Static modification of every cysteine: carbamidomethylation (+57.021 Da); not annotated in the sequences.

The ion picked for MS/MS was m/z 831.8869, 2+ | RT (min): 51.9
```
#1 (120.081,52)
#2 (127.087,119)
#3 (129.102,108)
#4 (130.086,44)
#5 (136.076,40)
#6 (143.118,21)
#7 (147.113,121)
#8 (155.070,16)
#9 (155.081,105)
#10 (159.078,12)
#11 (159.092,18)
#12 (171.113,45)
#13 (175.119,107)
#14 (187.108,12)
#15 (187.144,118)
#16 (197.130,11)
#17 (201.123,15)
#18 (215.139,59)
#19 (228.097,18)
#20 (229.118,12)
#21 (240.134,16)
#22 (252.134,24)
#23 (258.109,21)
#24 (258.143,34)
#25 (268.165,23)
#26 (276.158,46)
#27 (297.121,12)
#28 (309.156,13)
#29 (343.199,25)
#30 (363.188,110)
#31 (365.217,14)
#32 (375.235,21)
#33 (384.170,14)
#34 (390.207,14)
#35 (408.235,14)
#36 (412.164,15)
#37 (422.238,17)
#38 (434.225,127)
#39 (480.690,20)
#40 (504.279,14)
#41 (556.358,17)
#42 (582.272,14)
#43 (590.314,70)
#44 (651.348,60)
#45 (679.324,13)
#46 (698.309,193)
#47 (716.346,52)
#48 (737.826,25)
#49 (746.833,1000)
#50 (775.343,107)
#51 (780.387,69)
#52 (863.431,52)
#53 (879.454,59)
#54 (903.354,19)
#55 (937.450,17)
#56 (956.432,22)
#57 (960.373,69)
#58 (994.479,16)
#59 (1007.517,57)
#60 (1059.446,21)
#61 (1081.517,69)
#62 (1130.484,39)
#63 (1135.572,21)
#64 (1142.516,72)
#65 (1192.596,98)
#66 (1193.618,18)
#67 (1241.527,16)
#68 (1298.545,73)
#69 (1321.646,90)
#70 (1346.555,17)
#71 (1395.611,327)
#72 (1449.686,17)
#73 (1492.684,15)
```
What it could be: {"IGPPGCSMCLGVASEK": "confident"}
Modified residues: only the fixed ones
Formula: C68H115N19O23S3
Calculated mass: 1661.7575 Da
Precursor mass error: +1.0 ppm
Share of listed intensity explained: 69%
Bond coverage: 15 of 15
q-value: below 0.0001
Source protein: Aconitate hydratase A (MXAN_1282, Q1DCT4)
Organism: Myxococcus xanthus
Stretches of unproven order: none
Fragment annotation: {"127.087": "internal GP-CO", "129.102": "y1-H2O", "130.086": "y1-NH3", "143.118": "a2", "147.113": "y1", "155.081": "internal GP", "159.078": "internal AS", "171.113": "b2", "252.134": "internal GPP", "258.143": "y2-H2O", "268.165": "b3", "276.158": "y2", "309.156": "internal GPPG", "363.188": "y3", "365.217": "b4", "412.164": "internal PPGC", "422.238": "b5", "434.225": "y4", "582.272": "b6", "590.314": "y6", "698.309": "y13++", "737.826": "y14-H2O++", "746.833": "y14++", "775.343": "y15++", "863.431": "y8", "960.373": "b9", "994.479": "y9", "1081.517": "y10", "1130.484": "b11", "1241.527": "y11", "1298.545": "y12", "1395.611": "y13", "1492.684": "y14"}
Likely interfering peptide: TLQEGQQVEFEVTR (2+, m/z 832.42): y1 175.119, b2 215.139, b3 343.199, y3 375.235, y4 504.279, y5 651.348, y6 780.387, y7 879.454, y8 1007.517, y9 1135.572, y10 1192.596, y11 1321.646

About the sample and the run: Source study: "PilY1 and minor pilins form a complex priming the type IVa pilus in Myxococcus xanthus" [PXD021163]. The sample comes from Myxococcus xanthus DK 1622. Recorded for this sample: strain: DK1622 derivative. Digestion enzyme: trypsin. The instrument was Q Exactive.